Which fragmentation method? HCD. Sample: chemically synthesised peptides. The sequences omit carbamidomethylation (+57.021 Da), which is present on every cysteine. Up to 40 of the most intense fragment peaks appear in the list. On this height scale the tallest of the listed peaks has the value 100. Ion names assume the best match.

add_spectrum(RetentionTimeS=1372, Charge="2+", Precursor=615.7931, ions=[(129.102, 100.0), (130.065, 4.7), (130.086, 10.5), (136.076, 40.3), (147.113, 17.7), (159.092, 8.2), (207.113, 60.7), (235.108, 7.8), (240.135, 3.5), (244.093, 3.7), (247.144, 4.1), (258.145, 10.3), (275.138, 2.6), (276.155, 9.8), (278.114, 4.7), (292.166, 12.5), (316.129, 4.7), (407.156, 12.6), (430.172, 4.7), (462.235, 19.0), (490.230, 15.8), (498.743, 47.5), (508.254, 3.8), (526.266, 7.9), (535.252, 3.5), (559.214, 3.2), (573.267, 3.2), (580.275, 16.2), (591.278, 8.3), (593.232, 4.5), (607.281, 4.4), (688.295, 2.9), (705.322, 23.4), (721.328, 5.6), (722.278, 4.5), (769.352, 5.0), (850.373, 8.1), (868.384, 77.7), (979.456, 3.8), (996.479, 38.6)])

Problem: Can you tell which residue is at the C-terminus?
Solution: Lysine, K.

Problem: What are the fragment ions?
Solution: 147.113 y1, 276.155 y2, 462.235 y3, 591.278 y4, 705.322 y5, 868.384 y6, 996.479 y7, 498.743 y7^2, 580.275 y8^2, 235.108 b2, 526.266 b4, 769.352 b6, 129.102 y1-18, 130.086 y1-17, 258.145 y2-18, 573.267 y4-18, 688.295 y5-17, 850.373 y6-18, 979.456 y7-17, 490.230 y7-17^2, 508.254 b4-18, 207.113 a2, 607.281 precursor-17^2, 244.093 int NE, 278.114 int YN, 292.166 int YK, 316.129 int EW, 407.156 int YNE, 430.172 int NEW, 535.252 int KYNE, 559.214 int NEWE, 593.232 int YNEW, 136.076 imm(Y), 159.092 imm(W)

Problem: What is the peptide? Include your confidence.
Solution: AYKYNEWEK
Probability correct: 0.99
Next best: -

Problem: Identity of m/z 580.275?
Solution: Peak at m/z 580.275, assigned y8^2: the last 8 residues (YKYNEWEK), charge 2+.

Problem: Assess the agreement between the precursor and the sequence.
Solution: The computed m/z is 615.7931; the error is therefore 0.0 ppm.

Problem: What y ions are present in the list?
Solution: y1, y2, y3, y4, y5, y6, y7 and y8.